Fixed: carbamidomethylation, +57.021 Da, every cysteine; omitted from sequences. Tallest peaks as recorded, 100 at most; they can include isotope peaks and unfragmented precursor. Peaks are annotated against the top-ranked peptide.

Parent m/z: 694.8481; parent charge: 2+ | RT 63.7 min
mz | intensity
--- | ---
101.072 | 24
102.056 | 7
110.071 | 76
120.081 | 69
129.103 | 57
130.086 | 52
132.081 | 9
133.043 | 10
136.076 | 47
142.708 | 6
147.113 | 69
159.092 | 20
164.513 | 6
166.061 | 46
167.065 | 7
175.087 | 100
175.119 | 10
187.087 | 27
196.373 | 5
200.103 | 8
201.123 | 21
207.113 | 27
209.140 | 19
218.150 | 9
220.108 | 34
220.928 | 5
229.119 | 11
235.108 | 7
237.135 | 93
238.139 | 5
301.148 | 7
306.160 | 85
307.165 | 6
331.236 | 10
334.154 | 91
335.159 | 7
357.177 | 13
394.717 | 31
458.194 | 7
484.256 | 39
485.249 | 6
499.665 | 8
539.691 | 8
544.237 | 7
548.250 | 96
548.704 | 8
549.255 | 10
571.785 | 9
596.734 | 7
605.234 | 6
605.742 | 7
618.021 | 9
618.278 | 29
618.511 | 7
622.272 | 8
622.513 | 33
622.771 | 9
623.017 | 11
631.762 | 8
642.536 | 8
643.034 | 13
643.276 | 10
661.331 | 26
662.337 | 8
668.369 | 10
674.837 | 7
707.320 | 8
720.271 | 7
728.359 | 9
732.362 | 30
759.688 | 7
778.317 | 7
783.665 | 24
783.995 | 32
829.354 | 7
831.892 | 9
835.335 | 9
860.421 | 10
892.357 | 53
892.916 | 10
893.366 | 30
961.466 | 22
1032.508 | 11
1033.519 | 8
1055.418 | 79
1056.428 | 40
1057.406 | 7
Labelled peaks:
y4: 548.25
y6: 732.36
y5: 661.33
immonium Q: 101.07
y8: 961.47
a2: 201.12
b3: 357.18
b2: 229.12
y9: 1032.51
y7: 860.42
y6-CH4SO: 668.37
y1: 175.12
y4 13C: 549.26
b7: 728.36
y10-H2O++: 571.79
y5 13C: 662.34
y9 13C: 1033.52
immonium E: 102.06
Call: VEQATQAIPM[Oxidation]ER [90%]
Precursor mass error: +3.7 ppm | Explained intensity: 17% | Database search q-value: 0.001 | Observed mass: 1387.682 Da

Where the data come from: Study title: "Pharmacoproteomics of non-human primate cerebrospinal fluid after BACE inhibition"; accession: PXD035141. The sample under study is from Macaca mulatta. Conditions of this sample: material: cerebrospinal fluid. Enzymatic digestion was performed using trypsin. Recorded with HCD fragmentation (instrument: Q Exactive).